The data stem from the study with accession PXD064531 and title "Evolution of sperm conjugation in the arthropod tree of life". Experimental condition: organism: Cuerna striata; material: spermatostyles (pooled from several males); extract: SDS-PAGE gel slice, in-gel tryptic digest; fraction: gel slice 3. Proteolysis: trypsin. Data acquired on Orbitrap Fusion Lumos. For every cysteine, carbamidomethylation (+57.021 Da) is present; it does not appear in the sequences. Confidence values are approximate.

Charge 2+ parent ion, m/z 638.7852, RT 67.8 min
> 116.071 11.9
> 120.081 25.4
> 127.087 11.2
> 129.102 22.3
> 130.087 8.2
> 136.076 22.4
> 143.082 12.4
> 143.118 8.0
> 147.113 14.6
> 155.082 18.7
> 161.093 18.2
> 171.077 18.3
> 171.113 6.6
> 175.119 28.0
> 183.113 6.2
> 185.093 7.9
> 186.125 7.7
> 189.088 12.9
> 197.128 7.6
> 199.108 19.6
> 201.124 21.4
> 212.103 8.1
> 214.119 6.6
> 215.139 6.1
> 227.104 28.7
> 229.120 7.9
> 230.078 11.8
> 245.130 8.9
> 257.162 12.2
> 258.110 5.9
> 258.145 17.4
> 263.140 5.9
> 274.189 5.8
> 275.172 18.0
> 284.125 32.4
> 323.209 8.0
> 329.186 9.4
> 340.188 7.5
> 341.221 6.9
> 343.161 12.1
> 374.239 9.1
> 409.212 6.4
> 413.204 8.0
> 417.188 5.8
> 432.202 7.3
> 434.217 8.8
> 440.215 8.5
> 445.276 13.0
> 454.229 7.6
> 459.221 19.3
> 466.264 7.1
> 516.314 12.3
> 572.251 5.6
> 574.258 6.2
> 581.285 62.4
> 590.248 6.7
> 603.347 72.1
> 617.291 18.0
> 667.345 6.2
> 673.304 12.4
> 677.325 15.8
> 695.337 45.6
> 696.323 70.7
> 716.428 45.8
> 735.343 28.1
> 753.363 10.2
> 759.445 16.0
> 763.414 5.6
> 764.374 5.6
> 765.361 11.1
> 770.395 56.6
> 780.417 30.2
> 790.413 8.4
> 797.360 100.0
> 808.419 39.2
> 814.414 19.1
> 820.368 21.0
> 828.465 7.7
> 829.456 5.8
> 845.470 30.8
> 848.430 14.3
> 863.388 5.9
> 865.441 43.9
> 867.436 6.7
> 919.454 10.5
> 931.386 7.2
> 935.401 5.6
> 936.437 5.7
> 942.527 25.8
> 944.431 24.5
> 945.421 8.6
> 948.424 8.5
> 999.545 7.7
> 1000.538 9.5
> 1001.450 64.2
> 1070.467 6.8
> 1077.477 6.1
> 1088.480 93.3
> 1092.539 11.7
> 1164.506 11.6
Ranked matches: {"STSGFTDFCVR": "99%"}
Molecular formula: C54H81N15O19S
Monoisotopic mass: 1275.5554 Da
Precursor error: +0.4 ppm
Explained intensity: 32%
Bonds covered: 9 of 10
From protein: Adenosylhomocysteinase (g.30579, A0A1B6EU97)
Residues: 98-108
Precursor neutral mass: 1275.556 Da
Order not fixed by the main ion series: S1-T2
Peak identities:
120.081,F immonium
161.093,a2
171.077,b2-H2O
175.119,y1
189.088,b2
257.162,y2-NH3
258.110,b3-H2O
274.189,y2
417.188,y3-NH3
434.217,y3
581.285,y4
696.323,y5
797.360,y6
944.431,y7
1001.450,y8
1070.467,y9-H2O
1088.480,y9